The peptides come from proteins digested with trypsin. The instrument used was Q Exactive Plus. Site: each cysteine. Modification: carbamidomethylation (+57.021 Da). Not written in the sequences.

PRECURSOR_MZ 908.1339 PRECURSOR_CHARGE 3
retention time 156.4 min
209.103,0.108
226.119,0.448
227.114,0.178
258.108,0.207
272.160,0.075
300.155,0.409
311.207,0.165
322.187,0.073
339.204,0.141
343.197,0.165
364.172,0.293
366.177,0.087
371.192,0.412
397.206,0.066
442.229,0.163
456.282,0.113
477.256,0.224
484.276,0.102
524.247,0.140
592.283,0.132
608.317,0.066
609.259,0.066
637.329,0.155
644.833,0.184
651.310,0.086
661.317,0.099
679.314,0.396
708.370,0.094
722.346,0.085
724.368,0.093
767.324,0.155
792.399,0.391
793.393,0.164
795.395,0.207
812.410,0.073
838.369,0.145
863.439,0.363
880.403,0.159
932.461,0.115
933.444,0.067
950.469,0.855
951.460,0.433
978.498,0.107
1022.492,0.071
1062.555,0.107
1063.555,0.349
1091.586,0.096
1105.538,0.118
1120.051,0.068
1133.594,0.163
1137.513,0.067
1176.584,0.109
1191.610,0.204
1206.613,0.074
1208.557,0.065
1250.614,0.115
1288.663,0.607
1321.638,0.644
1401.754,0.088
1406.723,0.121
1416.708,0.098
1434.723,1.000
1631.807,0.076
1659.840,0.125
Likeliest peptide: IADALASAAGHLDDLPGALSALSDLHAH, 99%
Modified residues: none
Theoretical neutral mass: 2721.3722 Da
Explained intensity: 73%
Bonds covered: 18 of 27
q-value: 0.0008
Measured neutral mass: 2721.380 Da
Termini: one end was not made by the enzyme
Stretches of unproven order: I1-D3, A6-H11, G17-A18, A27-H28
Peak assignments: 209.10 -> y2-H2O, 226.12 -> PGA internal, 227.11 -> y2, 258.11 -> ADA internal, 272.16 -> a3, 300.16 -> b3, 322.19 -> LHA internal, 339.20 -> LPGA internal, 343.20 -> a4, 364.17 -> y3, 366.18 -> HLD internal, 371.19 -> b4, 456.28 -> a5, 477.26 -> y4, 484.28 -> b5, 592.28 -> y5, 644.83 -> y13++, 661.32 -> b14++, 679.31 -> y6, 792.40 -> y7, 863.44 -> y8, 932.46 -> y9-H2O, 950.47 -> y9, 978.50 -> b11, 1063.56 -> y10, 1091.59 -> b12, 1120.05 -> y23++, 1191.61 -> y12, 1206.61 -> b13, 1288.66 -> y13, 1321.64 -> b14, 1401.75 -> y14, 1406.72 -> a15, 1416.71 -> b15-H2O, 1434.72 -> b15, 1631.81 -> y16, 1659.84 -> b18